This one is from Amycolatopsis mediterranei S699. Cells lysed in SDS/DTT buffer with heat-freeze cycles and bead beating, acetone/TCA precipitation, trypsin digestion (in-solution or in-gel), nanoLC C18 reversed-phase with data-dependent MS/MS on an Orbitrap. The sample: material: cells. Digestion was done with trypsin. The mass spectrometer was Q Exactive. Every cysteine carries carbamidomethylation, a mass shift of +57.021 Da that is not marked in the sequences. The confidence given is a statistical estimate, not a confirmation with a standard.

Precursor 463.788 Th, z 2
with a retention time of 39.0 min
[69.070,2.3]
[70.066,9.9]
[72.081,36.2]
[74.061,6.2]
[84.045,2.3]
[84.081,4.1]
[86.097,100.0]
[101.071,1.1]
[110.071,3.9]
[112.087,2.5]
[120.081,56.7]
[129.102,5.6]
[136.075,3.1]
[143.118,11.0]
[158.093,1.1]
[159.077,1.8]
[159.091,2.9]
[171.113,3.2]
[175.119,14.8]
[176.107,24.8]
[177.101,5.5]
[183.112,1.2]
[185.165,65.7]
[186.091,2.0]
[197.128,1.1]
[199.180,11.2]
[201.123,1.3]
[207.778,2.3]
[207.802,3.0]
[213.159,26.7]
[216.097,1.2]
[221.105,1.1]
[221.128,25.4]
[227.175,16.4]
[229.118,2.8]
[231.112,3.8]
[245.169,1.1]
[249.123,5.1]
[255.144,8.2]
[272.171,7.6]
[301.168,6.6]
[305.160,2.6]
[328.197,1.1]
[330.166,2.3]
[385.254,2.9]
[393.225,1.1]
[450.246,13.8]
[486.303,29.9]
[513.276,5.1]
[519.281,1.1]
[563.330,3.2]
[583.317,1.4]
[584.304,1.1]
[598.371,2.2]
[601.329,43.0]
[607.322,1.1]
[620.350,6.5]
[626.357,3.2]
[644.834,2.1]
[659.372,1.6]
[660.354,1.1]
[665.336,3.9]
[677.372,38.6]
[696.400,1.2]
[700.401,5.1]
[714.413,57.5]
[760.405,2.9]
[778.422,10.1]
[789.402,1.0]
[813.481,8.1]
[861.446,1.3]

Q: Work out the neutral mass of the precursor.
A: With 1.00728 as the proton mass, (m/z − 1.00728) × 2 = 925.561 Da.

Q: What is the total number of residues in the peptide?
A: The peptide has 8 residues.

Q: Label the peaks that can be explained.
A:
y1 +R: 175.12
y2 +P: 272.17
y3 +L: 385.25
y4 +T: 486.30
y5 +D: 601.33
y5²⁺: 301.17
y6 +L: 714.41
y7 +V: 813.48
b2 +IV: 213.16
y1-NH3: 158.09
y2-NH3: 255.14
y5-H2O: 583.32
y5-NH3: 584.30
y6-H2O: 696.40
a2: 185.17
internal LD-CO: 201.12
internal LD: 229.12
internal LDT: 330.17
imm. P: 70.07
imm. V: 72.08
imm. T: 74.06
imm. L/I: 86.10
imm. R-NH3: 112.09

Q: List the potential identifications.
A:
#1 IVLDTLPR | almost certain
Probably mixed in: FTGGLGAFR, charge 2, m/z 463.25; its peaks: b2 249.12, y3 393.23, y4 450.25, y5 563.33, y6 620.35, y7 677.37, y8 778.42